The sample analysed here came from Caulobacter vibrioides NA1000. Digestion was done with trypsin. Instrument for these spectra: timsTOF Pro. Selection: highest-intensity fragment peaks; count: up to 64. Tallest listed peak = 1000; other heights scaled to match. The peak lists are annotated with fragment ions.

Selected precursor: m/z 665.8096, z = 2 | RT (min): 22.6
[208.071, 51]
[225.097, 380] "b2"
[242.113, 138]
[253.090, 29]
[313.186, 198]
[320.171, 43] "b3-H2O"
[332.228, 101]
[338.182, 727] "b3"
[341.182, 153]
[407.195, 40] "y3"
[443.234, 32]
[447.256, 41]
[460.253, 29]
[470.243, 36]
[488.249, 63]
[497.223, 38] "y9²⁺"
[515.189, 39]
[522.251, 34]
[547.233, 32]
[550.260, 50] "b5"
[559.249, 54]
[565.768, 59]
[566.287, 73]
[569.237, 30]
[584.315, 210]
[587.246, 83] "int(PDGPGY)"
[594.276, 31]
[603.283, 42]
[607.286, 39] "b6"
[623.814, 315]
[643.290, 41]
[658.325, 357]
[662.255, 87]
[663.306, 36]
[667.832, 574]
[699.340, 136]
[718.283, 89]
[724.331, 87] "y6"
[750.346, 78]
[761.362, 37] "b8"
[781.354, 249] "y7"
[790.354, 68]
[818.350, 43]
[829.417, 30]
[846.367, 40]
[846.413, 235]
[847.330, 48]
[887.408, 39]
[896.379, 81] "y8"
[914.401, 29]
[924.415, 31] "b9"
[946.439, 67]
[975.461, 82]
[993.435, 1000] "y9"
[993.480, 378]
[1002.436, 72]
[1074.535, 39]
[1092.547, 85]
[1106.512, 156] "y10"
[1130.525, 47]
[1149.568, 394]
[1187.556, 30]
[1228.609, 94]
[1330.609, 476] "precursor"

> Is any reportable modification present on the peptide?
Negative.

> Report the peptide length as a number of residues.
Its length is 12 residues.

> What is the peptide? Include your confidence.
SHIPDGPGYMEK
Reliability: 0.99
Next best: -

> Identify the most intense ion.
Ion: y9. m/z: 993.435. Corresponds to the last 9 residues (PDGPGYMEK), charge 1+.

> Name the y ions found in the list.
y3, y6, y7, y8, y9 and y10.

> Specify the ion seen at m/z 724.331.
mz=724.331; ion=y6; description=the last 6 residues (PGYMEK), charge 1+

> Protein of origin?
N-carbamoylputrescine amidase (CCNA_00212, A0A0H3C689), residues 118 to 129.